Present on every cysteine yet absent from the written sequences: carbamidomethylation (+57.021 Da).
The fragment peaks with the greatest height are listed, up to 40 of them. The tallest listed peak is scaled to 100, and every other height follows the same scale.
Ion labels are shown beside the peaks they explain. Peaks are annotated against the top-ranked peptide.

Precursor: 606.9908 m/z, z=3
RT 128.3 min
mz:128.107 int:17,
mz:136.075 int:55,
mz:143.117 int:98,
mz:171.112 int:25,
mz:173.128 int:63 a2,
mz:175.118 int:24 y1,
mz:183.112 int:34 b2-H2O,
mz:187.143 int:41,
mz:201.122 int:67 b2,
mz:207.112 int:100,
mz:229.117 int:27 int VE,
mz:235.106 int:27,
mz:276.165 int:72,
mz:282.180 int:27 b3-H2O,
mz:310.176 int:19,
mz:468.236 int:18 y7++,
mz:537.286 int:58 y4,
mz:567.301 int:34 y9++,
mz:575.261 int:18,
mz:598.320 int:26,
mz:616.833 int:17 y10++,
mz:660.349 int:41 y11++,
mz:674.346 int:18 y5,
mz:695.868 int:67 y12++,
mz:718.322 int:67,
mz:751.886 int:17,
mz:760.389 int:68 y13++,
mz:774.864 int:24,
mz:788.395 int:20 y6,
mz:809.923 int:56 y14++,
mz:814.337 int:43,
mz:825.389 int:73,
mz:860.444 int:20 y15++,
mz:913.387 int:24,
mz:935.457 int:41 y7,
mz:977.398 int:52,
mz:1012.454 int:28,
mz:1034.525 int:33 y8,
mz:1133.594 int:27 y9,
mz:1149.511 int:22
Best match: VTVEASVVVFNHPQHR [firm]
Modifications: none | Molecular formula: C81H127N25O23 | Calculated mass: 1817.9537 Da | Explained intensity: 47% | Backbone bonds with an ion: 13 of 15 | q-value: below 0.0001 | Observed mass: 1817.951 Da

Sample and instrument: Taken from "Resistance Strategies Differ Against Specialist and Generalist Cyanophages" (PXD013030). Conditions of this sample: organism: Synechococcus; treatment: cyanophage infection. Proteolysis: trypsin. Instrument = Q Exactive; fragmentation = HCD.